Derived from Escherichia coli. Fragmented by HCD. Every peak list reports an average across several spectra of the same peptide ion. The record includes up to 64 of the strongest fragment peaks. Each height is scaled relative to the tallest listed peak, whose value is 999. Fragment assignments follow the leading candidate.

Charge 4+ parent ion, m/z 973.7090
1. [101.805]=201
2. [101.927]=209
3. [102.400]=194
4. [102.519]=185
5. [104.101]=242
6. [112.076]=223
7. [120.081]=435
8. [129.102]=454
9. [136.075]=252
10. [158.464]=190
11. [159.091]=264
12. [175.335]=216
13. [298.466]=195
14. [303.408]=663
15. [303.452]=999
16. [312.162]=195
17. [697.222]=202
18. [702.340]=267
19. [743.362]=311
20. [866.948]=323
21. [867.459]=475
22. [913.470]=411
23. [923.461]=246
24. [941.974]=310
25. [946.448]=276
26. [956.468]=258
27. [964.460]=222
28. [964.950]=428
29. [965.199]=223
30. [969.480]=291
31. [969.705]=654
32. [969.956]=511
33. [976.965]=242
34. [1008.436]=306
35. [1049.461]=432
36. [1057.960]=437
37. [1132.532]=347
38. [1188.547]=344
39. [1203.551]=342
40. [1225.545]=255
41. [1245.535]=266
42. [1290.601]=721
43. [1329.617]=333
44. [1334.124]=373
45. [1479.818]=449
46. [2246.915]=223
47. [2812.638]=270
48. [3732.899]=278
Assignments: 1290.601 -> y10, 1057.960 -> b18++, 120.081 -> immonium F, 1049.461 -> b9, 1132.532 -> y8, 1188.547 -> b20++, 1203.551 -> y9, 1329.617 -> y21++, 1008.436 -> b17++, 969.480 -> parent-NH3++++, 946.448 -> y7, 702.340 -> y11++, 159.091 -> immonium W, 136.075 -> immonium Y
Putative peptide: RC[Carbamidomethyl]TDSQTLSGKYTTDDWVFNLISAWQQQHYSR - 90%
Mods: carbamidomethylation on C2
Chemical formula: C170H251N49O55S
Cleavages seen: 10 of 31
Order taken from the database: R1-S9, G10-K11, Y12-W17, F19-N20, Q26-R32